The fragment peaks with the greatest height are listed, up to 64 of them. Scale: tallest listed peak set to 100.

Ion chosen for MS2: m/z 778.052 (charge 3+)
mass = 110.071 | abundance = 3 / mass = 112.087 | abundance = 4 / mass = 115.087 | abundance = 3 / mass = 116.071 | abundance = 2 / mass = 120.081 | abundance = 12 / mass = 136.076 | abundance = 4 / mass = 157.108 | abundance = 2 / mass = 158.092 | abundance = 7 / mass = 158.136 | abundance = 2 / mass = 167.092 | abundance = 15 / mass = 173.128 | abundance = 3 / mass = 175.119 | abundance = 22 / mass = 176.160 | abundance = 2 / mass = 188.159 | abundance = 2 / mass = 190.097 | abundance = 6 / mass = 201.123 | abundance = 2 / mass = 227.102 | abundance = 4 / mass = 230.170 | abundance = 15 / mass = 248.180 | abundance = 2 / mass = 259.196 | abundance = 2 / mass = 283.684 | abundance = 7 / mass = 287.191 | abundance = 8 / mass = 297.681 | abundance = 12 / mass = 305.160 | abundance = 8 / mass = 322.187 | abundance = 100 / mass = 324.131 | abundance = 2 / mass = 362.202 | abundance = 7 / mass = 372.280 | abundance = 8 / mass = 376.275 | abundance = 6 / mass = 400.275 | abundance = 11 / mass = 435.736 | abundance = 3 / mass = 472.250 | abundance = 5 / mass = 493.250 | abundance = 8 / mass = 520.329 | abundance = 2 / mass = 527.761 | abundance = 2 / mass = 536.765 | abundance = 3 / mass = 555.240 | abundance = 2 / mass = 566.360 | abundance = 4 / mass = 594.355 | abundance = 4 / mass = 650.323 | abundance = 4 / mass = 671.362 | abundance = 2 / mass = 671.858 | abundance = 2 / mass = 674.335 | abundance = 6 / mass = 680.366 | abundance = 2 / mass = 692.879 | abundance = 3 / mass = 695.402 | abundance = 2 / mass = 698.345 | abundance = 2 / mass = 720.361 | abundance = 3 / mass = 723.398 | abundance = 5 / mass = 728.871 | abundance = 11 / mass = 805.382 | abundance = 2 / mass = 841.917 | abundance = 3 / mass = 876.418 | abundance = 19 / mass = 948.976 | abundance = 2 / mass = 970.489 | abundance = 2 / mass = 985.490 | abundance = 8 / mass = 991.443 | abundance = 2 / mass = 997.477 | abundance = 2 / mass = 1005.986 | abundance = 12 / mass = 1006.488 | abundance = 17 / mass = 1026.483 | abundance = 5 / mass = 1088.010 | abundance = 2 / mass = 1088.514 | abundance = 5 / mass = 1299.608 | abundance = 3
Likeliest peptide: [+229.1629]-GLH[+57.0215]EFDSLRDPEVNDFR 90%
Modifications: a TMT 6/10/11-plex tag on the N-terminus and carbamidomethylation on H3; Elemental formula: C99[13C]4H155N28[15N]O33; Cleavages seen: 12 of 16; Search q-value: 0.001; Observed mass: 2331.134 Da; Residues the ladder does not order: L8-R9, P11-E12, V13-D15
Matched peaks: {"y2": 322.187, "y1": 175.119, "y7": 876.418, "b15++ 13C": 1006.488, "whole tag": 230.170, "Imm-F": 120.081, "b15++": 1005.986, "b3++": 297.681, "b10++": 728.871, "b2": 400.275, "b6++": 493.250, "y2-NH3": 305.160, "b6": 985.490, "b1": 287.191, "a2": 372.280, "b4++": 362.202, "y1-NH3": 158.092, "y11++": 674.335, "b4": 723.398, "int DSLR": 472.250, "a3": 566.360, "b3": 594.355, "y5": 650.323, "int PE": 227.102, "Imm-R-NH3": 112.087, "Imm-H": 110.071, "b12++": 841.917, "b10-NH3++": 720.361, "b7++": 536.765, "int SL-CO": 173.128, "b5++": 435.736, "b9++ 13C": 671.858, "b7-H2O++": 527.761, "int H[+57.0215]E": 324.131, "b15-NH3++": 997.477, "a1": 259.196, "int SL": 201.123, "int PEVND": 555.240, "y8": 991.443, "b9++": 671.362, "a4": 695.402, "y1-H2O": 157.108, "y13++": 805.382}

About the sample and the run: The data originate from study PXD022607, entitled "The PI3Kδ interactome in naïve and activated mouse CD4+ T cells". The sample under study is from Mus musculus. Sample details: material: CD4+ T cell blasts; extract: streptavidin affinity purification; mixed: p110δ-AviTag vs control pull-down, unstimulated vs TCR-stimulated. Peptides were generated by digestion with trypsin. The peptide ions were fragmented by HCD; the mass spectrometer was Q Exactive Plus.